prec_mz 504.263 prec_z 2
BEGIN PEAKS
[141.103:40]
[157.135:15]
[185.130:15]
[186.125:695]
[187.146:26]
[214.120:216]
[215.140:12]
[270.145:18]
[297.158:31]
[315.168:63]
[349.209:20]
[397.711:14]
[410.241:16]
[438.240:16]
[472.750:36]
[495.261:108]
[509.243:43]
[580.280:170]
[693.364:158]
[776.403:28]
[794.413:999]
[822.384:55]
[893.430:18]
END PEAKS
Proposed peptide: (+57.02)-GVTIAC(+57.02)TTK [leaning, 65%]; or something else [doubtful, 35%]
Observed mass: 1006.511 Da
Explained peaks:
157.135  internal IA-CO
185.130  internal IA
186.125  a2
187.146  internal TI-CO
214.120  b2
215.140  internal TI
297.158  b3-H2O
315.168  b3
349.209  y3
397.711  y7^2+
410.241  b4-H2O
438.240  y8-H2O^2+
495.261  p-H2O^2+
509.243  y4
580.280  y5
693.364  y6
776.403  y7-H2O
794.413  y7

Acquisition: The specimen is from Diplonema papillatum. Sample conditions: strain: ATCC 50162; material: cells; medium: ocean salt medium with 1% horse serum and 0.04% yeast extract; time: late exponential phase. Proteins were proteolysed with trypsin. The mass spectrometer used for acquisition was LTQ Orbitrap Elite. These are deconvoluted peaks, so an ion of higher charge, the precursor included, can appear at its 1+ m/z.